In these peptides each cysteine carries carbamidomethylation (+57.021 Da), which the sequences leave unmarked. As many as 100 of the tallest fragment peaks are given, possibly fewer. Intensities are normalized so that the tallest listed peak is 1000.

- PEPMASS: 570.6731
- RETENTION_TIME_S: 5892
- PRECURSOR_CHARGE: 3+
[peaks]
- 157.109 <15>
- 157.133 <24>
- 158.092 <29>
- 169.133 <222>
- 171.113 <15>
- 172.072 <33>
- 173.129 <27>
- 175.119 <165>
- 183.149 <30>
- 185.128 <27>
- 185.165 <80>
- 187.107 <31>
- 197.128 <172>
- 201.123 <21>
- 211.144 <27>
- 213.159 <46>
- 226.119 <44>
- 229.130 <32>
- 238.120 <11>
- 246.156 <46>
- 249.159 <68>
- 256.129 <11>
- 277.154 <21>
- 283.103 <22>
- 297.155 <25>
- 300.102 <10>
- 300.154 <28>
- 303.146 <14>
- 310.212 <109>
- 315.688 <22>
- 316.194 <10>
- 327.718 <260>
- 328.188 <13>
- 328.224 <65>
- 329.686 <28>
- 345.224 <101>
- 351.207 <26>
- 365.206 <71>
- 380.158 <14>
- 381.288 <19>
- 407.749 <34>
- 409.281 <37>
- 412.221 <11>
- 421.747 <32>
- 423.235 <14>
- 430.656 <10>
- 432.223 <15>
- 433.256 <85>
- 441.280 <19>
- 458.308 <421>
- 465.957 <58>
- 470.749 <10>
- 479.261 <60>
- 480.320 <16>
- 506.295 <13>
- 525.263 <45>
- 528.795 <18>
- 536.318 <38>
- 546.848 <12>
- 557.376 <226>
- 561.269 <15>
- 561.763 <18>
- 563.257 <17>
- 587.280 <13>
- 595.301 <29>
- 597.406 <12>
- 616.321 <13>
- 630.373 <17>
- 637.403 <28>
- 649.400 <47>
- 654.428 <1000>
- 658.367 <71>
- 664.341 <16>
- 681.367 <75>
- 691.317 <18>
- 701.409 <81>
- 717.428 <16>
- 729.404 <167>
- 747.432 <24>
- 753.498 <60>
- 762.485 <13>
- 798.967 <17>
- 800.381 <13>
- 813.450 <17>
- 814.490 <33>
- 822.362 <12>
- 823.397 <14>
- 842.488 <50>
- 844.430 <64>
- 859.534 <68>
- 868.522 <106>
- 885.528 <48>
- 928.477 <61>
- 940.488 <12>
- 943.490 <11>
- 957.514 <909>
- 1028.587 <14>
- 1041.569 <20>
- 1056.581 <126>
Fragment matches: 175.12 is y1 | 246.16 is y2 | 345.22 is y3 | 458.31 is y4 | 557.38 is y5 | 654.43 is y6 | 327.72 is y6^2 | 753.50 is y7 | 868.52 is y8 | 717.43 is y13^2 | 798.97 is y14^2 | 277.15 is b2 | 433.26 is b3 | 658.37 is b5 | 329.69 is b5^2 | 729.40 is b6 | 365.21 is b6^2 | 842.49 is b7 | 421.75 is b7^2 | 957.51 is b8 | 479.26 is b8^2 | 1056.58 is b9 | 528.80 is b9^2 | 157.11 is y1-H2O | 158.09 is y1-NH3 | 229.13 is y2-NH3 | 441.28 is y4-NH3 | 637.40 is y6-NH3 | 630.37 is y12-H2O^2 | 940.49 is b8-NH3 | 470.75 is b8-NH3^2 | 249.16 is a2 | 701.41 is a6 | 814.49 is a7 | 1028.59 is a9 | 157.13 is internal-AL-CO | 169.13 is internal-VP-CO | 171.11 is internal-VA | 185.13 is internal-AL | 185.17 is internal-VL-CO | 197.13 is internal-VP | 213.16 is internal-VL | 226.12 is internal-PQ | 297.16 is internal-PQA | 300.15 is internal-ALD | 310.21 is internal-PVL | 328.19 is internal-LDV | 409.28 is internal-VPVL | 480.32 is internal-PVLVA | 525.26 is internal-PQALD
Top hit: LYRPQALDVPVLVAR - secure
Calculated mass: 1708.9988 Da | Explained intensity: 81% | Bond coverage: 13 of 14 | Source protein: Cytoskeleton protein RodZ-like C-terminal domain-containing protein (SPO2595, Q5LQ98) | Organism: Ruegeria pomeroyi | Neutral mass: 1708.997 Da | Order taken from the database: P4-Q5

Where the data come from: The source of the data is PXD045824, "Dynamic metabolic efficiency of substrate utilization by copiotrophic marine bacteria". Organisms in this study: Alteromonas macleodii and Ruegeria pomeroyi DSS-3. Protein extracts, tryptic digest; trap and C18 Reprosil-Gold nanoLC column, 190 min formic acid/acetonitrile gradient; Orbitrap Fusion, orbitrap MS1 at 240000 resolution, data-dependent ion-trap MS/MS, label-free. Sample conditions: strain: DSS-3; material: cells; medium: acetate. Digest: trypsin. Source instrument: Orbitrap Fusion.